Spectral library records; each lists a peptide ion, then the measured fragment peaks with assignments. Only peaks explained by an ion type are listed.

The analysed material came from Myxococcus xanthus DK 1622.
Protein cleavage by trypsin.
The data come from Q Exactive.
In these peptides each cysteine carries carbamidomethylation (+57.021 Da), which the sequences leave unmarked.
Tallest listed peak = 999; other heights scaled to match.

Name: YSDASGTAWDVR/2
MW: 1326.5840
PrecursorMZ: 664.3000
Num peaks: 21
136.076 999 imm(Y)
159.077 50 internal AS
175.119 172 y1+
187.072 43 internal DA
203.067 55 internal SD
223.108 270 a2+
233.092 50 b2-H2O+
251.103 128 b2+
274.104 76 internal SDA
274.187 491 y2+
348.119 146 b3-H2O+
366.130 177 b3+
389.214 51 y3+
575.292 76 y4+
747.379 70 y6+
804.401 230 y7+
873.424 32 y8-H2O+
891.432 348 y8+
962.471 167 y9+
1077.495 198 y10+
1164.530 112 y11+
Match probability: 0.99